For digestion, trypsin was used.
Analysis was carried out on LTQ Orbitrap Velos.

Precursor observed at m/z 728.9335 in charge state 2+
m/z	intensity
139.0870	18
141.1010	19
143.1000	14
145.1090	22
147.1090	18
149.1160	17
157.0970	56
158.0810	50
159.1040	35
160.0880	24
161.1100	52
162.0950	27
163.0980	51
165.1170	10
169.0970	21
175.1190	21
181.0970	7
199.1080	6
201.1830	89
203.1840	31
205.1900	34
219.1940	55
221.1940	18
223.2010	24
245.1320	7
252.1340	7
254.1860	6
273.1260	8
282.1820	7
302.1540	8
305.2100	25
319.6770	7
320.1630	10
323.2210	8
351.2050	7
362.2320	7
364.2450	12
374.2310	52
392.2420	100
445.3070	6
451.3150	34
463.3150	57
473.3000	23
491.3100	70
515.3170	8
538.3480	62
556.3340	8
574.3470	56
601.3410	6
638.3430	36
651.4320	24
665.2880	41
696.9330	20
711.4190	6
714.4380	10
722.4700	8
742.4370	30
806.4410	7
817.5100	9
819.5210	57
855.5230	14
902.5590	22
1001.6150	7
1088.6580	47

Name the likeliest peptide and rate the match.
(+304.21)-SVM(+15.99)PAISK(+304.21)
How sure: 99%
Other contenders: n/a

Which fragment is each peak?
int PAI (282.1820) | tag ion (305.2100) | a1 (364.2450) | b1 (392.2420) | y1 (451.3150) | a2 (463.3150) | b2-18 (473.3000) | b2 (491.3100) | y2 (538.3480) | b3-64 (574.3470) | b3 (638.3430) | y3 (651.4320) | prec-64^2 (696.9330) | y4 (722.4700) | b5-64 (742.4370) | b5 (806.4410) | y5 (819.5210) | b6-64 (855.5230) | y6-64 (902.5590)

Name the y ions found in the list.
y1, y2, y3, y4 and y5.